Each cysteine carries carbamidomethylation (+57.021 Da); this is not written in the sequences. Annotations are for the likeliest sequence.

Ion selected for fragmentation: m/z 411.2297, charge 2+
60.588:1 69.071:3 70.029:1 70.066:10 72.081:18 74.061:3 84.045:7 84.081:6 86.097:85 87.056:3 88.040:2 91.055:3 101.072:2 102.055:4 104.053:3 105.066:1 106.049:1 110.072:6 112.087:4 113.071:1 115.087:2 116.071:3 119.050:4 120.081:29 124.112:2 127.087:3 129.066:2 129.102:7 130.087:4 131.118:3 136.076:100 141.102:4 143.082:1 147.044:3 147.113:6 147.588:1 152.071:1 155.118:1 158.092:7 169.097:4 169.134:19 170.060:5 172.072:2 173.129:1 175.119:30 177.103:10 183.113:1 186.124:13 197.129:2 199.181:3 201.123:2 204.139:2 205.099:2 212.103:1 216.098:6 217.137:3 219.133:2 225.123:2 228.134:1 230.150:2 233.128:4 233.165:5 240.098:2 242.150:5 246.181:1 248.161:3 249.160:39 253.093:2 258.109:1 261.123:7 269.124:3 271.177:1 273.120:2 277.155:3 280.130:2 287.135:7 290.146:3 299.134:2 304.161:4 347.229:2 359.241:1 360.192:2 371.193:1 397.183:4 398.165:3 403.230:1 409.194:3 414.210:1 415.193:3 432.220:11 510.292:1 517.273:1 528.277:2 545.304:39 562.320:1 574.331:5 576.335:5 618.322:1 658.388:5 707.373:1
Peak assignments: 175.119 = y1 | 359.241 = y3 | 545.304 = y5 | 658.388 = y6 | 277.155 = b2 | 158.092 = y1-NH3 | 271.177 = y2-NH3 | 528.277 = y5-NH3 | 249.160 = a2 | 101.072 = int. GA-CO | 129.066 = int. GA | 240.098 = int. EGA-H2O | 242.150 = int. GAI | 258.109 = int. EGA | 371.193 = int. IEGA | 84.045 = imm(E-H2O) | 86.097 = imm(L/I) | 102.055 = imm(E) | 112.087 = imm(R-NH3) | 136.076 = imm(Y)
Best candidate: YIEGAIR (leaning, 75%)

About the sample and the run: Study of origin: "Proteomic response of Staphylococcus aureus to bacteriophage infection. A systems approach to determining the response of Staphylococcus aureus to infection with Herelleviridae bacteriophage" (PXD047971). Sample source (organism): Staphylococcus aureus. Experimental condition: strain: SA191REV (sequence type 239); material: cells; medium: LB. Digest: trypsin. Spectra from Q Exactive HF.